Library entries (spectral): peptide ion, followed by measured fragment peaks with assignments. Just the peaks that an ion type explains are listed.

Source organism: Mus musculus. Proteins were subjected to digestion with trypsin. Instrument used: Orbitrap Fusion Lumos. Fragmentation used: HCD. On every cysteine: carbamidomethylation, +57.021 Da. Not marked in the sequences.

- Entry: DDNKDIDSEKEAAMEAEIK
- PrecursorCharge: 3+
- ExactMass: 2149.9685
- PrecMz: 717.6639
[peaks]
203.066 (19) a2, 231.061 (25) b2, 260.197 (73) y2, 330.130 (15) internal EAE, 332.128 (21) internal AME, 371.230 (17) y3-18, 403.165 (15) internal EAAM, 456.177 (18) b4-17
460.278 (37) y4, 570.219 (16) b5-18, 588.230 (47) b5, 589.323 (23) y5, 645.286 (18) b11^2, 668.326 (31) y12^2, 701.319 (42) b6, 711.993 (15) precursor-17^3
720.363 (49) y6, 791.400 (72) y7, 816.344 (39) b7, 839.900 (33) y15^2, 845.416 (16) y8-17, 862.438 (100) y8, 973.479 (40) y9-18, 991.480 (80) y9
1015.399 (15) b9-17, 1032.422 (28) b9, 1119.574 (18) y10
ID confidence: near certain

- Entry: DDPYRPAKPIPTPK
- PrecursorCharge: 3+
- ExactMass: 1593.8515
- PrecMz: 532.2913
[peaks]
136.075 (22) Imm-Y, 147.112 (74) y1, 203.065 (47) a2, 226.154 (34) y2-18, 231.060 (25) b2, 244.164 (100) y2, 326.704 (22) y6^2, 424.255 (40) y4-18
442.265 (55) y4, 455.606 (63) y12^3, 634.383 (21) y11^2, 652.403 (51) y6, 673.899 (32) y12-18^2, 682.906 (90) y12^2, 744.322 (33) b6, 943.465 (26) b8
ID confidence: near certain

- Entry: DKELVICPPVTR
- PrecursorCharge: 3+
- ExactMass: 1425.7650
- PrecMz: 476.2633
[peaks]
133.043 (29) Imm-C(cam), 175.119 (13) y1, 226.119 (6) b2-18, 244.131 (5) b2, 285.175 (19) y5^2, 342.203 (5) internal ELV, 373.173 (6) b3, 472.289 (38) y4
486.256 (10) b4, 569.342 (100) y5, 585.325 (29) b5, 698.409 (13) b6, 729.371 (17) y6
ID confidence: near certain

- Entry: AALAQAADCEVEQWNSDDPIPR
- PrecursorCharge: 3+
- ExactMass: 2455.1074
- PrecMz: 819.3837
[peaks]
159.091 (26) Imm-W, 175.119 (19) y1, 183.149 (12) internal PI-28, 187.071 (7) internal AD, 200.103 (6) internal AQ, 201.123 (6) internal EV-28, 211.144 (9) internal PI, 213.087 (6) internal DP
229.118 (6) internal EV, 230.114 (6) internal EQ-28, 240.098 (8) internal EQ-18, 255.145 (10) y2-17, 256.166 (14) b3, 258.108 (8) internal EQ, 272.172 (47) y2, 327.203 (13) b4
455.263 (7) b5, 482.309 (100) y4, 526.298 (8) b6, 597.333 (24) b7, 712.369 (16) b8, 799.394 (22) y7, 896.420 (9) y8-17, 913.439 (39) y8
1001.442 (8) b10, 1082.489 (9) b11-18, 1099.511 (36) y9, 1210.542 (9) y10-17, 1227.580 (10) y10, 1356.622 (10) y11
ID confidence: very likely

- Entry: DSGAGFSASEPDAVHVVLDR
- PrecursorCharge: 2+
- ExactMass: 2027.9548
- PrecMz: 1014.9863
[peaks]
175.119 (24) y1, 185.055 (4) b2-18, 216.097 (4) internal SGA, 237.134 (4) internal VH, 242.077 (18) b3-18, 260.088 (7) b3, 273.119 (6) y2-17, 274.119 (4) internal GFS-18
284.123 (4) internal PDA, 290.146 (8) y2, 292.129 (5) internal GFS, 331.126 (5) b4, 370.135 (7) b5-18, 388.147 (13) b5, 403.231 (13) y3, 502.299 (20) y4
507.222 (6) a6, 517.206 (5) b6-18, 520.250 (5) internal PDAVH, 535.217 (8) b6, 560.809 (7) y10^2, 601.367 (13) y5, 604.239 (6) b7-18, 619.324 (5) internal PDAVHV
622.249 (4) b7, 675.275 (5) b8-18, 738.427 (28) y6, 837.495 (8) y7, 908.532 (33) y8, 1023.555 (5) y9, 1120.610 (100) y10, 1249.654 (18) y11
1319.665 (4) y12-17, 1336.685 (36) y12, 1337.689 (37) y12+i, 1407.723 (20) y13, 1408.729 (22) y13+i, 1476.743 (4) y14-18, 1477.744 (5) y14-18+i, 1494.755 (28) y14
1495.756 (32) y14+i, 1527.674 (4) b16, 1698.847 (4) y16, 1699.843 (7) y16+i
ID confidence: near certain

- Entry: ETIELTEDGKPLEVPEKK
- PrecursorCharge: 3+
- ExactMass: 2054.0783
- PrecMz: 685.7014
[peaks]
186.123 (17) internal GK, 187.143 (16) internal TI-28, 197.128 (8) internal VP, 203.101 (20) a2, 213.086 (30) b2-18, 215.138 (23) internal TI, 227.102 (13) internal PE, 231.097 (27) b2
243.133 (36) internal IE, 275.207 (28) y2, 301.150 (14) internal DGK, 326.171 (36) b3-18, 340.185 (8) internal PLE, 344.179 (10) b3, 346.122 (8) internal TED, 355.196 (28) internal PEK
439.255 (11) internal PLEV, 455.213 (27) b4-18, 470.277 (9) y8^2, 473.222 (9) b4, 501.302 (85) y4, 600.369 (17) y5, 620.346 (10) y11^2, 729.411 (14) y6
735.394 (48) y13^2, 791.936 (32) y14^2, 847.450 (15) y15-18^2, 847.954 (18) y15-18^2+i, 856.456 (34) y15^2, 856.958 (39) y15^2+i, 912.998 (15) y16^2, 939.547 (100) y8
1124.656 (11) y10, 1239.692 (8) y11, 1240.687 (8) y11+i
ID confidence: near certain